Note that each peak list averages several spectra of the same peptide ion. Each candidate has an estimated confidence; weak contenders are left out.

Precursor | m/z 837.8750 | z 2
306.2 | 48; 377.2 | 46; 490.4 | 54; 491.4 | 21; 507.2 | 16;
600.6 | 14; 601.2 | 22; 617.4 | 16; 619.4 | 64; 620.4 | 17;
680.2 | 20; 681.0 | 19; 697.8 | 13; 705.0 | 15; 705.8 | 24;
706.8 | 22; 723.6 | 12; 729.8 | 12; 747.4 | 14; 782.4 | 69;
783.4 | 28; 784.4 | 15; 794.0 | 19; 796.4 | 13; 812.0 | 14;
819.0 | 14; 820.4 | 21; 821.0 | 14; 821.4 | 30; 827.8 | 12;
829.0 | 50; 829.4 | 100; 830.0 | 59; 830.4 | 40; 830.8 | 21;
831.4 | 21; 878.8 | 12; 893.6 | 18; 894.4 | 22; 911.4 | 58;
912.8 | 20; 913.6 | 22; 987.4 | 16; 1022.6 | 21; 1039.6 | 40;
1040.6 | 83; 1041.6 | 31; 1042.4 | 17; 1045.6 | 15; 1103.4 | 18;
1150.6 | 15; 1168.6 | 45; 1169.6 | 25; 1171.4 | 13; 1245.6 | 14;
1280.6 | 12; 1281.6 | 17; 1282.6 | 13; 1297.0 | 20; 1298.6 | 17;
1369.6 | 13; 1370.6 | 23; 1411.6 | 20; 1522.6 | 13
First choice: YTNQQEEYELAMR (99%)
Mods: none
Elemental formula: C71H107N19O26S
Bonds covered: 9 of 12
Organism: Danio rerio
Stretches of unproven order: Y1-T2, N3-Q4, M12-R13
Assignments:
ion	m/z
y(2)	306.2
y(3)	377.2
y(4)	490.4
y(4) 13C	491.4
b(4)	507.2
b(5)-H2O	617.4
y(5)	619.4
y(5) 13C	620.4
y(11)²⁺	705.8
b(6)-NH3 or y(12)-H2O²⁺	747.4
y(6)	782.4
y(6) 13C	783.4
prec-H2O²⁺	829.0
y(7)	911.4
y(8)	1040.6
y(8) 13C	1041.6
y(9)-H2O	1150.6
y(9)	1168.6
y(9) 13C	1169.6
b(10)-H2O	1280.6
b(10)-NH3	1281.6
b(10)-NH3 13C	1282.6
b(10)	1298.6
b(11)	1369.6

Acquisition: This sample is of Danio rerio origin. The technique used to fragment the peptides was CID. MS2 resolution: low (0.5 m/z tolerance).